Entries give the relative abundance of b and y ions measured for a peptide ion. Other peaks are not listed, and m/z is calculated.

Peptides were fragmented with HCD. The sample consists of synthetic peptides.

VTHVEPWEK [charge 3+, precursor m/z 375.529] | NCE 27
147.1128 <32>(y1) 169.5948 <2>(b3^2) 201.1234 <6>(b2) 276.1554 <32>(y2)
280.1474 <34>(y4^2) 283.6503 <7>(b5^2) 332.1767 <2>(b6^2) 338.1823 <82>(b3)
425.2163 <9>(b7^2) 437.2507 <17>(b4) 462.2347 <32>(y3) 462.7323 <50>(y7^2)
513.2562 <100>(y8^2) 559.2875 <98>(y4) 566.2933 <17>(b5) 663.3461 <4>(b6)
688.3301 <18>(y5) 787.3985 <62>(y6)

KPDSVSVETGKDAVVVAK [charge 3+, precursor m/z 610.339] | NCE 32
147.1128 <50>(y1) 159.1128 <3>(y3^2) 218.1499 <70>(y2) 226.1550 <21>(b2)
317.2183 <29>(y3) 341.1819 <10>(b3) 415.2607 <9>(y8^2) 416.2867 <17>(y4)
428.2140 <4>(b4) 443.7715 <10>(y9^2) 472.2402 <2>(b9^2) 494.2953 <35>(y10^2)
515.3552 <9>(y5) 527.2824 <16>(b5) 558.8166 <5>(y11^2) 564.7984 <2>(b11^2)
586.3923 <17>(y6) 608.3508 <2>(y12^2) 614.3144 <25>(b6) 622.3119 <14>(b12^2)
651.8668 <24>(y13^2) 657.8304 <24>(b13^2) 701.4192 <50>(y7) 707.3646 <35>(b14^2)
713.3828 <34>(b7) 744.9171 <28>(y15^2) 756.8989 <36>(b15^2) 802.4305 <35>(y16^2)
806.4330 <9>(b16^2) 829.5142 <11>(y8) 841.9516 <15>(b17^2) 842.4254 <46>(b8)
850.9569 <100>(y17^2) 886.5356 <26>(y9) 943.4731 <15>(b9) 987.5833 <27>(y10)
1000.4946 <16>(b10) 1116.6259 <18>(y11) 1128.5895 <5>(b11) 1215.6943 <6>(y12)
1302.7263 <15>(y13)

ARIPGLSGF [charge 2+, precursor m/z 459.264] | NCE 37
166.0863 <100>(y1) 223.1077 <42>(y2) 228.1455 <22>(b2) 310.1397 <5>(y3)
341.2296 <13>(b3) 348.2136 <1>(b7^2) 495.3038 <42>(b5) 577.2980 <2>(y6)
608.3879 <26>(b6) 695.4199 <14>(b7) 752.4413 <16>(b8)

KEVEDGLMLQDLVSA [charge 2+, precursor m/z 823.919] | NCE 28
177.0870 <43>(y2) 258.1448 <5>(b2) 276.1554 <15>(y3) 357.2133 <6>(b3)
389.2395 <2>(y4) 451.7180 <3>(b8^2) 486.2558 <11>(b4) 504.2664 <1>(y5)
508.2601 <11>(b9^2) 572.2894 <14>(b10^2) 601.2828 <16>(b5) 629.8029 <100>(b11^2)
632.3250 <4>(y6) 658.3043 <8>(b6) 686.3448 <26>(b12^2) 735.8791 <7>(b13^2)
745.4091 <2>(y7) 771.3883 <36>(b7) 779.3951 <9>(b14^2) 876.4495 <1>(y8)
902.4288 <53>(b8) 1015.5129 <39>(b9) 1143.5714 <13>(b10) 1258.5984 <40>(b11)
1371.6825 <17>(b12) 1470.7509 <6>(b13)

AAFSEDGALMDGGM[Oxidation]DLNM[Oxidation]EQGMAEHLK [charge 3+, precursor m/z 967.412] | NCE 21
143.0815 <8>(b2) 147.1128 <5>(y1) 260.1969 <6>(y2) 290.1499 <34>(b3)
377.1819 <25>(b4) 397.2558 <6>(y3) 506.2245 <22>(b5) 526.2984 <6>(y4)
597.3355 <11>(y5) 621.2515 <28>(b6) 652.2921 <6>(y11^2) 678.2729 <11>(b7)
708.8341 <9>(y12^2) 749.3101 <32>(b8) 766.3476 <14>(y13^2) 785.3975 <7>(y7)
862.3941 <29>(b9) 868.3760 <6>(y15^2) 896.8868 <34>(y16^2) 954.4003 <48>(y17^2)
993.4346 <7>(b10) 1019.9205 <97>(y18^2) 1076.4625 <86>(y19^2) 1111.9811 <23>(y20^2)
1140.4918 <80>(y21^2) 1198.0052 <100>(y22^2) 1262.5266 <52>(y23^2) 1306.0426 <74>(y24^2)
1379.5768 <18>(y25^2) 1416.6610 <6>(y12)

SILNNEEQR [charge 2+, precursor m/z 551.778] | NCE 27
175.1190 <11>(y1) 201.1234 <73>(b2) 303.1775 <10>(y2) 314.2074 <11>(b3)
395.1779 <3>(y6^2) 428.2504 <3>(b4) 432.2201 <12>(y3) 451.7200 <42>(y7^2)
508.2620 <3>(y8^2) 561.2627 <16>(y4) 671.3359 <3>(b6) 675.3057 <34>(y5)
789.3486 <76>(y6) 902.4326 <100>(y7)

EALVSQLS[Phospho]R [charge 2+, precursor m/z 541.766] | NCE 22
175.1190 <5>(y1) 201.0870 <18>(b2) 314.1711 <28>(b3) 342.1173 <5>(y2)
385.1838 <7>(y6^2) 413.2395 <13>(b4) 441.7259 <11>(y7^2) 455.2014 <5>(y3)
500.2715 <2>(b5) 583.2599 <5>(y4) 628.3301 <1>(b6) 670.2920 <100>(y5)
741.4141 <1>(b7) 769.3604 <31>(y6) 882.4445 <12>(y7)

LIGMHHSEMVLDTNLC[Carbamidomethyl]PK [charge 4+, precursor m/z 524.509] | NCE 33
147.1128 <30>(y1) 227.1754 <38>(b2) 244.1656 <100>(y2) 259.1438 <3>(y4^2)
284.1969 <4>(b3) 366.6891 <4>(y6^2) 404.1962 <55>(y3) 453.2185 <84>(b8^2)
480.7446 <26>(y8^2) 517.2803 <46>(y4) 518.7388 <78>(b9^2) 568.2730 <49>(b10^2)
624.8150 <3>(b11^2) 631.3232 <43>(y5) 682.3285 <19>(b12^2) 689.3552 <4>(b6)
732.3709 <22>(y6) 776.3872 <3>(b7) 847.3978 <20>(y7) 905.4298 <21>(b8)
906.4155 <11>(y15^2) 960.4819 <3>(y8) 1036.4703 <44>(b9) 1135.5387 <18>(b10)

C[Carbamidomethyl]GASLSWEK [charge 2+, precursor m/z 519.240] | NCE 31
147.1128 <29>(y1) 218.0594 <70>(b2) 276.1554 <27>(y2) 289.0965 <67>(b3)
376.1285 <9>(b4) 462.2347 <29>(y3) 549.2667 <72>(y4) 662.3508 <41>(y5)
749.3828 <100>(y6) 820.4199 <68>(y7) 877.4414 <66>(y8)